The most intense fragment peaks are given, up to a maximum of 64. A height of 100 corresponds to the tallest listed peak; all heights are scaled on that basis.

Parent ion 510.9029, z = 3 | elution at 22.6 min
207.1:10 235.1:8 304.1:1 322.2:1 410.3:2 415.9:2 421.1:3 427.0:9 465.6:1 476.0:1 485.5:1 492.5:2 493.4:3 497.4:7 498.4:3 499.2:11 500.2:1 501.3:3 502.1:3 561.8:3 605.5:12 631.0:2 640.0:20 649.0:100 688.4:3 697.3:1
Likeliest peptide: SFSSEYGNRDNVR, probability 90%
Mods: none
Elemental formula: C63H95N21O24
Bond coverage: 4 of 12
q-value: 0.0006
Observed mass: 1529.687 Da
Annotated peaks: 497.4 [y8 2+] | 561.8 [y9 2+] | 605.5 [y10 2+] | 649.0 [y11 2+] | 235.1 [b2] | 640.0 [y11-H2O 2+] | 427.0 [y11-H2O 3+] | 207.1 [a2]

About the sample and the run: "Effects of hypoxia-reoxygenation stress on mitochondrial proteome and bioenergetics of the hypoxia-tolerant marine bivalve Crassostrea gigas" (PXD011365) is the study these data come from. The biological source of the sample is Magallana gigas. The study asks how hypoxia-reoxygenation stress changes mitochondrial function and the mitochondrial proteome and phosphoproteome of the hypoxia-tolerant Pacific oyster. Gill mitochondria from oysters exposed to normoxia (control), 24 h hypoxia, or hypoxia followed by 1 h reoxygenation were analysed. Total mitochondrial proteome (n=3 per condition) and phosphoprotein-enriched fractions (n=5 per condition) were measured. Recorded for this sample: material: gill mitochondria. Enzyme used for proteolysis: trypsin. The peptide ions were fragmented by CID. Fragment masses are of low resolution, good to about 0.5 m/z.